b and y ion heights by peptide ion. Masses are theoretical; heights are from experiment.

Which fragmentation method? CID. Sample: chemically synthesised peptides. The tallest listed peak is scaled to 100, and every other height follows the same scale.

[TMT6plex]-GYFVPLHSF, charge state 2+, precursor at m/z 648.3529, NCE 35
<pre>
253.118; 2 y2,
390.177; 17 y3,
450.255; 2 b2,
522.297; 80 b7++,
565.813; 100 b8++,
597.323; 9 b3,
600.314; 33 y5,
696.392; 76 b4,
699.382; 2 y6,
793.445; 3 b5,
906.529; 92 b6,
1043.588; 3 b7
</pre>

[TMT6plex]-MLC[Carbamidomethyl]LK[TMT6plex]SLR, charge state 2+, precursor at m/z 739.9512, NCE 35
<pre>
288.203; 6 y2,
361.211; 47 b1,
375.235; 11 y3,
474.295; 40 b2,
503.307; 7 y6++,
552.837; 23 b5++,
559.849; 23 y7++,
596.353; 23 b6++,
634.325; 34 b3,
652.895; 77 b7++,
732.493; 100 y4,
747.409; 4 b4,
845.577; 17 y5,
1005.608; 53 y6,
1104.667; 25 b5,
1118.692; 55 y7,
1191.699; 11 b6,
1304.783; 55 b7
</pre>

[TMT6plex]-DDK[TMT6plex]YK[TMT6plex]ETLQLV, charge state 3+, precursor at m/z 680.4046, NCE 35
<pre>
345.197; 17 b1,
460.224; 35 b2,
490.776; 4 b4++,
669.405; 9 b5++,
733.927; 22 b6++,
784.450; 13 b7++,
790.495; 61 y9++,
840.992; 22 b8++,
848.008; 17 y10++,
905.022; 100 b9++,
961.564; 9 b10++
</pre>

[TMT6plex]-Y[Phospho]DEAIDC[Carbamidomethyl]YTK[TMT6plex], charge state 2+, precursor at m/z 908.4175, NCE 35
<pre>
376.276; 28 y1,
473.200; 16 b1,
477.323; 14 y2,
588.227; 70 b2,
640.387; 9 y3,
672.321; 1 y9++,
717.269; 25 b3,
788.307; 21 b4,
800.417; 100 y4,
901.391; 8 b5,
915.444; 13 y5,
1016.418; 100 b6,
1028.528; 11 y6,
1099.566; 16 y7,
1176.448; 3 b7,
1228.608; 35 y8,
1339.511; 4 b8,
1343.635; 5 y9,
1440.559; 3 b9
</pre>

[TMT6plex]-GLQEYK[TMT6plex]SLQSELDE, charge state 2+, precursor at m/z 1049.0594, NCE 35
<pre>
400.276; 2 b2,
528.334; 4 b3,
632.869; 5 b7++,
657.377; 7 b4,
689.411; 9 b8++,
753.440; 27 b9++,
796.956; 12 b10++,
820.440; 4 b5,
833.389; 1 y7,
849.425; 2 y12++,
861.477; 48 b11++,
918.019; 28 b12++,
920.421; 1 y8,
975.533; 100 b13++,
1177.698; 5 b6,
1264.730; 2 b7,
1277.679; 2 y9,
1377.814; 3 b8,
1440.742; 4 y10,
1505.873; 2 b9,
1569.785; 1 y11
</pre>

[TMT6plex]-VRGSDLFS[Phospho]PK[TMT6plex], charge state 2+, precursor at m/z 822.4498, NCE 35
<pre>
329.239; 8 b1,
376.276; 18 y1,
473.328; 51 y2,
485.340; 3 b2,
502.790; 1 b7++,
542.361; 3 b3,
586.289; 58 b8++,
629.393; 2 b4,
634.816; 100 b9++,
640.327; 3 y3,
658.334; 19 y9++,
744.420; 35 b5,
787.395; 5 y4,
857.504; 3 b6,
900.479; 8 y5,
1004.573; 8 b7,
1102.538; 1 y7,
1159.560; 2 y8,
1171.571; 3 b8,
1268.624; 6 b9,
1315.661; 9 y9
</pre>

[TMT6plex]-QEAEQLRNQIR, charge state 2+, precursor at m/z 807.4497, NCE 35
<pre>
288.203; 5 y2,
358.229; 35 b1,
400.248; 5 y6++,
416.262; 9 y3,
464.278; 9 y7++,
487.271; 65 b2,
528.799; 7 y8++,
530.305; 33 y4,
542.801; 9 b7++,
558.308; 23 b3,
564.318; 49 y9++,
599.823; 16 b8++,
628.839; 9 y10++,
663.852; 67 b9++,
686.406; 19 y5,
687.351; 100 b4,
720.394; 100 b10++,
815.410; 23 b5,
927.548; 47 y7,
928.494; 37 b6,
1056.591; 7 y8,
1084.595; 19 b7,
1127.628; 44 y9,
1198.638; 7 b8,
1256.671; 12 y10,
1326.696; 14 b9,
1439.780; 65 b10
</pre>

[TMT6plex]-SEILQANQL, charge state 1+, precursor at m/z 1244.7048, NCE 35
<pre>
446.245; 25 b2,
559.329; 41 b3,
573.299; 1 y5,
672.413; 56 b4,
686.383; 2 y6,
799.467; 2 y7,
800.472; 100 b5,
871.509; 80 b6,
985.552; 64 b7,
1113.610; 100 b8
</pre>

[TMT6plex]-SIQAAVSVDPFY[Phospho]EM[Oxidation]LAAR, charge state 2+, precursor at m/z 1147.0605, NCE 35
<pre>
430.277; 5 y4,
558.345; 10 b3,
577.313; 2 y5,
629.382; 13 b4,
700.419; 25 b5,
706.355; 1 y6,
799.488; 39 b6,
868.392; 5 y15++,
886.520; 12 b7,
932.421; 1 y16++,
949.385; 3 y7,
985.588; 9 b8,
988.963; 2 y17++,
1096.453; 4 y8,
1100.615; 100 b9,
1193.506; 74 y9,
1308.533; 16 y10,
1344.736; 2 b11,
1407.601; 3 y11,
1494.633; 22 y12,
1587.766; 2 b12,
1593.702; 6 y13,
1664.739; 4 y14,
1716.808; 2 b13,
1735.776; 3 y15,
1976.919; 2 y17
</pre>

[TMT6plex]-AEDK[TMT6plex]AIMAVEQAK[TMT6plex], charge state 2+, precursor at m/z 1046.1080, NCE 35
<pre>
376.276; 15 y1,
430.250; 5 b2,
447.313; 11 y2,
543.832; 4 b6++,
545.277; 28 b3,
575.371; 18 y3,
609.352; 2 b7++,
644.870; 5 b8++,
694.405; 4 b9++,
704.414; 19 y4,
758.926; 5 b10++,
773.973; 100 y10++,
803.482; 13 y5,
822.955; 12 b11++,
831.487; 16 y11++,
858.474; 6 b12++,
874.520; 22 y6,
896.008; 8 y12++,
902.535; 12 b4,
973.572; 17 b5,
1005.560; 30 y7,
1086.656; 19 b6,
1118.644; 12 y8,
1189.681; 15 y9,
1217.696; 16 b7,
1288.734; 20 b8,
1387.802; 20 b9,
1516.844; 21 b10,
1546.939; 31 y10,
1644.903; 13 b11,
1661.966; 6 y11,
1715.940; 13 b12,
1791.009; 2 y12
</pre>

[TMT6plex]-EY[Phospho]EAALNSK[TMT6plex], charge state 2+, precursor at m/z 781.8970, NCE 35
<pre>
359.213; 51 b1,
376.276; 75 y1,
416.758; 2 y6++,
463.308; 81 y2,
577.351; 99 y3,
602.242; 26 b2,
690.435; 79 y4,
731.285; 91 b3,
761.472; 85 y5,
802.322; 72 b4,
832.509; 99 y6,
873.359; 100 b5,
961.552; 31 y7,
986.443; 84 b6,
1100.486; 66 b7,
1187.518; 51 b8,
1204.581; 52 y8
</pre>

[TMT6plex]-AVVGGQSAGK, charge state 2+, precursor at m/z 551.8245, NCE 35
<pre>
204.134; 50 y2,
245.635; 3 y5++,
275.171; 35 y3,
301.207; 32 b1,
302.656; 9 y7++,
352.190; 3 y8++,
362.203; 56 y4,
400.276; 53 b2,
401.725; 18 y9++,
490.262; 15 y5,
499.344; 97 b3,
547.283; 6 y6,
556.366; 24 b4,
604.305; 32 y7,
613.387; 44 b5,
703.373; 35 y8,
741.446; 82 b6,
802.442; 24 y9,
828.478; 74 b7,
899.515; 100 b8,
956.536; 74 b9
</pre>